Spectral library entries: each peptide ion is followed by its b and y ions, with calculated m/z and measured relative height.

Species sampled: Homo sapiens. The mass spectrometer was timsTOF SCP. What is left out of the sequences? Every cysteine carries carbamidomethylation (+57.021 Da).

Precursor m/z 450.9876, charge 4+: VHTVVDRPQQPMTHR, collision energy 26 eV
782.904[100] = y13²⁺
413.226[74] = y3
437.251[70] = b4
544.266[53] = y4
682.846[47] = y11²⁺
575.799[45] = y9²⁺
633.312[45] = y10²⁺
237.135[41] = b2
321.163[40] = y5²⁺
580.812[33] = b10²⁺
516.783[33] = b9²⁺
338.182[30] = b3
732.380[30] = y12²⁺
769.377[22] = y6
641.319[20] = y5
312.178[16] = y2
994.489[14] = y8

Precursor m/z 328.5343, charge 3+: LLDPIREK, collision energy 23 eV
642.393[100] = y5
321.700[83] = y5²⁺
432.257[79] = y3
379.214[61] = y6²⁺
545.341[55] = y4
757.420[46] = y6
276.155[6] = y2

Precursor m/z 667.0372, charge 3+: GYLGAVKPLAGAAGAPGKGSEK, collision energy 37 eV
363.187[100] = y3
351.693[85] = y7²⁺
773.415[66] = y8
702.378[65] = y7
719.904[63] = y16²⁺
387.211[62] = y8²⁺
391.198[59] = b4
1100.569[56] = y13
334.176[52] = b3
655.857[52] = y15²⁺
769.438[46] = y17²⁺
420.209[46] = y4
607.330[42] = y14²⁺
548.304[41] = y5
833.468[41] = y19²⁺
515.270[37] = y12²⁺
830.437[33] = y9
1098.631[23] = b12
890.010[16] = y20²⁺
689.398[14] = b7
901.474[7] = y10
415.722[6] = y9²⁺
561.303[6] = b6

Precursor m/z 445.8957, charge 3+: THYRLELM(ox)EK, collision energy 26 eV
549.287[100] = y8²⁺
400.706[61] = b6²⁺
617.816[53] = y9²⁺
800.405[45] = b6
467.755[44] = y7²⁺
276.155[43] = y2
778.401[40] = y6
536.275[40] = y4
402.177[37] = b3
530.766[34] = b8²⁺
423.191[26] = y3
239.114[16] = b2
913.489[15] = b7
665.317[12] = y5

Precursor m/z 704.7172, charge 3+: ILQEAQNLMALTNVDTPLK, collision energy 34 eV
500.787[100] = y9²⁺
458.297[96] = y4
910.499[88] = b8
357.250[84] = y3
484.277[74] = b4
444.245[74] = y8²⁺
672.393[70] = y6
573.324[66] = y5
797.415[65] = b7
260.197[64] = y2
1000.567[54] = y9
887.483[53] = y8
1071.604[51] = y10
355.234[39] = b3
555.314[36] = b5
1112.577[34] = b10
786.436[32] = y7
1041.540[16] = b9
683.372[14] = b6
1000.030[6] = y18²⁺

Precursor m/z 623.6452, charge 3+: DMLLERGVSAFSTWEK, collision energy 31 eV
811.930[100] = y14²⁺
698.846[99] = y12²⁺
650.314[94] = y5
755.388[74] = y13²⁺
247.075[70] = b2
797.383[64] = y6
360.159[61] = b3
634.325[60] = y11²⁺
1054.520[58] = y9
797.390[55] = b14²⁺
527.764[54] = y9²⁺
955.452[53] = y8
868.420[48] = y7
610.311[47] = b11²⁺
1072.546[42] = b10
563.282[28] = y4
815.408[24] = b7
758.387[15] = b6